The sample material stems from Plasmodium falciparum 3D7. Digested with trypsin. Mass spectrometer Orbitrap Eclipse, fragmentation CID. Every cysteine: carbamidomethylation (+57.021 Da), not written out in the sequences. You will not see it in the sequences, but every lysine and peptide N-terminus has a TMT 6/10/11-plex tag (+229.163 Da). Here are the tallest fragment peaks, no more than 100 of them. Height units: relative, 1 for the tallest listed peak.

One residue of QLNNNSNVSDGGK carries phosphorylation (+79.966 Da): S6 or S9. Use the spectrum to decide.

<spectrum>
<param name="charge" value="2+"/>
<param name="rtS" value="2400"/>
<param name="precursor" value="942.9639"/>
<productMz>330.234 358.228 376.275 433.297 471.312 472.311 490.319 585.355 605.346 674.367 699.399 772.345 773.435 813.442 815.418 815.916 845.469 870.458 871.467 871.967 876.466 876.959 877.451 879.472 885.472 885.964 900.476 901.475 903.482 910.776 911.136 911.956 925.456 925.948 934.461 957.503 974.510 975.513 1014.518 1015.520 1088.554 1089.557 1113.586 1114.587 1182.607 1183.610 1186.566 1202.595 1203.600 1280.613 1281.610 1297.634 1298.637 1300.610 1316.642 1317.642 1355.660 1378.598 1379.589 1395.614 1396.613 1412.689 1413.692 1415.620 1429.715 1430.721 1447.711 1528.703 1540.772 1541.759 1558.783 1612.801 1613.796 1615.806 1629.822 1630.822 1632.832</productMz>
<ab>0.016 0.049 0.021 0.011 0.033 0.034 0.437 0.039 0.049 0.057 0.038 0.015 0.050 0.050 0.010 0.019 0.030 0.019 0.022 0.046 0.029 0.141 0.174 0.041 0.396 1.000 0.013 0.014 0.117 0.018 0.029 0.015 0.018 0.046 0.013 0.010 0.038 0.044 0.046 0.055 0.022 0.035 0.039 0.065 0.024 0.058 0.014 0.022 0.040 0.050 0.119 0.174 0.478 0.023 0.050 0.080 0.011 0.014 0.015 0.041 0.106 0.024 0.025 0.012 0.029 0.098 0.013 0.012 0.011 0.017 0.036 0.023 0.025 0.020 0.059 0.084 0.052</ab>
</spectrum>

Ion evidence (y5 at 772.345, b7 at 1014.518 and b8 at 1113.586) fits S9, not S6. Modified at S9: QLNNNSNVS[+79.9663]DGGK.

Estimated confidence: 0.99
Fragment annotation: 376.275 (y1), 433.297 (y2), 490.319 (y3), 605.346 (y4), 772.345 (y5), 358.228 (b1), 471.312 (b2), 585.355 (b3), 699.399 (b4), 813.442 (b5), 900.476 (b6), 1014.518 (b7), 1113.586 (b8), 1395.614 (b10), 472.311 (y3-H2O), 674.367 (y5-H3PO4), 773.435 (y6-H3PO4), 974.510 (y8-H3PO4), 1088.554 (y9-H3PO4), 1202.595 (y10-H3PO4), 1316.642 (y11-H3PO4), 1396.613 (y11-H2O), 1429.715 (y12-H3PO4), 1182.607 (b9-H3PO4), 1297.634 (b10-H3PO4), 330.234 (a1), 901.475 (b6 M+1), 975.513 (y8-H3PO4 M+1), 1015.520 (b7 M+1), 1317.642 (y11-H3PO4 M+1)